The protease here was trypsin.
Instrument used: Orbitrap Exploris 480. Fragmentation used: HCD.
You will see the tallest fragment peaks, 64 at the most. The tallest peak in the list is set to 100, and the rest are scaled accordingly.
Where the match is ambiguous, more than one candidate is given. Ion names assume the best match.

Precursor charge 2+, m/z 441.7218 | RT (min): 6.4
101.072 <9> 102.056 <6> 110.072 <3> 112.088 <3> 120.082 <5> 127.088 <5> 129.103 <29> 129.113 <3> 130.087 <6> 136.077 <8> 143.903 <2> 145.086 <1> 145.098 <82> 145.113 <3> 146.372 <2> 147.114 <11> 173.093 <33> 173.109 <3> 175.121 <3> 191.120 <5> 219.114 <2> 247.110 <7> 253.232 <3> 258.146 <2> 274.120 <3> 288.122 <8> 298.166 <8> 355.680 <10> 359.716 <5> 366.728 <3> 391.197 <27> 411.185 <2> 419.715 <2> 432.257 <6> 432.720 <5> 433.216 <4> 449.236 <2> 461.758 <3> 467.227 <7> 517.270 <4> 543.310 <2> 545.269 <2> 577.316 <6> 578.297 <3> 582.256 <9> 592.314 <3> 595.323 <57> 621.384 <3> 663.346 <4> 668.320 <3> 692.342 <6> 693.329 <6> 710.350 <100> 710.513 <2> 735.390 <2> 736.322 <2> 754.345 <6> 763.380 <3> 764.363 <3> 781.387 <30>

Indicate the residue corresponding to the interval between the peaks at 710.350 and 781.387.
Observed difference: 71.037. Matching residue: alanine (A). Residue mass: 71.037.

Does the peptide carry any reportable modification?
No, none to report.

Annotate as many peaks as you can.
y1 = 147.114 | y3 = 432.257 | y4 = 595.323 | y4 2+ = 298.166 | y5 = 710.350 | y5 2+ = 355.680 | y6 = 781.387 | y6 2+ = 391.197 | b2 = 173.093 | b3 = 288.122 | b6 = 736.322 | y1-H2O = 129.103 | y1-NH3 = 130.087 | y2-H2O = 258.146 | y4-H2O = 577.316 | y4-NH3 = 578.297 | y5-H2O = 692.342 | y5-NH3 = 693.329 | y6-H2O = 763.380 | y6-NH3 = 764.363 | a2 = 145.098 | p-H2O 2+ = 432.720 | E immonium = 102.056 | R-NH3 immonium = 112.088 | R immonium = 129.113 | Y immonium = 136.077

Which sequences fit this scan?
TADYREK
Estimated confidence: 0.98

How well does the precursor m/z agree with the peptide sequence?
Since the calculated m/z is 441.7194, the error works out to +5.4 ppm.